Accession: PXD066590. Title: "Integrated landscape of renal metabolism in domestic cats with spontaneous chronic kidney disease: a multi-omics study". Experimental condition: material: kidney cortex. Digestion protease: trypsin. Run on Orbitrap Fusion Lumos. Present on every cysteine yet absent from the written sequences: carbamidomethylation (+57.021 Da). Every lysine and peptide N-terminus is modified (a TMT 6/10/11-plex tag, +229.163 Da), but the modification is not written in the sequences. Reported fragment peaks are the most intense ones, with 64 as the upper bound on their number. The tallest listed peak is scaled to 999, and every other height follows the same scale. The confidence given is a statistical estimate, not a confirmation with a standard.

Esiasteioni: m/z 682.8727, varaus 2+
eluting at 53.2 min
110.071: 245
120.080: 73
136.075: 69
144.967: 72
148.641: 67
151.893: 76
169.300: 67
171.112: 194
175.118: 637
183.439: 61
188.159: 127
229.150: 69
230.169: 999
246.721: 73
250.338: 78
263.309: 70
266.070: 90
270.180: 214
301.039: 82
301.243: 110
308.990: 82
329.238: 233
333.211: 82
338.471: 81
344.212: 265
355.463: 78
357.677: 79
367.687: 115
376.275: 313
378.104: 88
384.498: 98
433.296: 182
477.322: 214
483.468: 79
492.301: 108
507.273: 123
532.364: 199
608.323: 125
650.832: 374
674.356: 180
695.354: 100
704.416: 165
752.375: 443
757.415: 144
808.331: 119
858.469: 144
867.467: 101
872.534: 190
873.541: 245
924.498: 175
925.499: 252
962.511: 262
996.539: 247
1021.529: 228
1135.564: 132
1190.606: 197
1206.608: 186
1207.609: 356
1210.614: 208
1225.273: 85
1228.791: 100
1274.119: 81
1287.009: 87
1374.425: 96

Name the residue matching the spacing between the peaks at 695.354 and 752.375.
The gap equals 57.021 and corresponds to glycine (G), which has a residue mass of 57.021.

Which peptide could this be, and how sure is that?
NYTSGPLLDR
Assignment confidence: very strong

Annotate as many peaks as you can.
cleaved tag 230.169, y(1) 175.118, b(5) 752.375, b(1) 344.212, b(7) 962.511, y(9) 1021.529, prec-NH3^2 674.356, y(7) 757.415, y(8) 858.469, b(3) 608.323, b(2) 507.273, b(4) 695.354, immonium Y 136.075

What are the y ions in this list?
y1, y7, y8 and y9.

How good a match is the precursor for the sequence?
Calculated m/z 682.8722 implies an error of +0.7 ppm.

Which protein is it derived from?
Inositol oxygenase (MIOX, A0ABI7ZK32), residues 81 to 90.

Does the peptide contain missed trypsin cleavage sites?
Zero missed sites.